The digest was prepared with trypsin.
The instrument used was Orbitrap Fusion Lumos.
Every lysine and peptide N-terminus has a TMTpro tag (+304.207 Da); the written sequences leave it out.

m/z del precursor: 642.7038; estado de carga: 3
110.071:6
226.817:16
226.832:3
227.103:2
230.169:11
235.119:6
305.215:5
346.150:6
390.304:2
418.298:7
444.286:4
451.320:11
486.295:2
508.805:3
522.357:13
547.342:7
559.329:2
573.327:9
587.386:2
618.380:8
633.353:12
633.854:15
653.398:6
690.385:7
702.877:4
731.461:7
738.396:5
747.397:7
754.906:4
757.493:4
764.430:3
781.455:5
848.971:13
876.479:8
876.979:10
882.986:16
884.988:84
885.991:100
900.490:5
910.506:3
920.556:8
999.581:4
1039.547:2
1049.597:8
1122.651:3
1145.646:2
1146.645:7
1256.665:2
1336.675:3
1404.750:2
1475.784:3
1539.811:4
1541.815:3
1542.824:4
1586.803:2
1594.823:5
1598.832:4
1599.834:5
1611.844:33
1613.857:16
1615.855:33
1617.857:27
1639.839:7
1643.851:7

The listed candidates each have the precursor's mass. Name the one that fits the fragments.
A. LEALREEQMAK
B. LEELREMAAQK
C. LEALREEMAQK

A

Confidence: 0.99
Peaks accounted for:
451.32: y1+
522.36: y2+
653.40: y3+
781.46: y4+
910.51: y5+
1039.55: y6+
690.39: y9++
754.91: y10++
418.30: b1+
547.34: b2+
618.38: b3+
731.46: b4+
444.29: b5++
508.81: b6++
1145.65: b7+
573.33: b7++
1404.75: b9+
702.88: b9++
1475.78: b10+
738.40: b10++
764.43: y4-NH3+
999.58: b6-NH3+
390.30: a1+
305.22: whole tag